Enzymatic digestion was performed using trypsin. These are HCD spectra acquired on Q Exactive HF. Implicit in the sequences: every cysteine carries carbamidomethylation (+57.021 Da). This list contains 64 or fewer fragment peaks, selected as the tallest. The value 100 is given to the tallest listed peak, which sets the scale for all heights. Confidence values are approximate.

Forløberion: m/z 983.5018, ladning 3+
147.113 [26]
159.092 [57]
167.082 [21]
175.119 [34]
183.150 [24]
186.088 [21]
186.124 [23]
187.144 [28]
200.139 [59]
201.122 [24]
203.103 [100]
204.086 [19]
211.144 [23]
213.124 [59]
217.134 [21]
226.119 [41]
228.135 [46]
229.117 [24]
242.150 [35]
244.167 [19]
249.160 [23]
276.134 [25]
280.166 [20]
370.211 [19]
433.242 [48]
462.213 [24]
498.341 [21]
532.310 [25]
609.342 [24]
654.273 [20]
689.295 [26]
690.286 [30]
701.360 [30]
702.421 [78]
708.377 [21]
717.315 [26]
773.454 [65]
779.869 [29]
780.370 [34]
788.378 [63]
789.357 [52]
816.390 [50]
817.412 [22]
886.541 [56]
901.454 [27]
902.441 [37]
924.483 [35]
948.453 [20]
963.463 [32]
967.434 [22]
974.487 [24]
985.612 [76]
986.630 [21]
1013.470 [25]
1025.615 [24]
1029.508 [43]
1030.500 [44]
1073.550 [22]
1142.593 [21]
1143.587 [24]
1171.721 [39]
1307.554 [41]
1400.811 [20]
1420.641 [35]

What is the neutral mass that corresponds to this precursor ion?
The calculation (m/z − 1.00728) × 3 returns 2947.484 Da.

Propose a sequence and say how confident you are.
YSDTHLVFNDDIQGTASVVLAGLVSAQK
Est. probability: 90%
Runners-up: none found

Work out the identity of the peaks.
y7+: 702.421
y10+: 985.612
y8+: 773.454
y9+: 886.541
b7+: 816.390
y4+: 433.242
b11+: 1307.554
y12+: 1171.721
internal LAG: 242.150
b12+: 1420.641
b8+: 963.463
b6+: 717.315
y1+: 147.113
y5+: 532.310
y15+: 1400.811
b11++: 654.273

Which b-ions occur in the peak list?
b6, b7, b8, b11 and b12.

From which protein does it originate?
NADP-dependent malic enzyme 1 (NADP-ME1, O82191), residues 286 to 313; it is shared, with other genes numbering 1.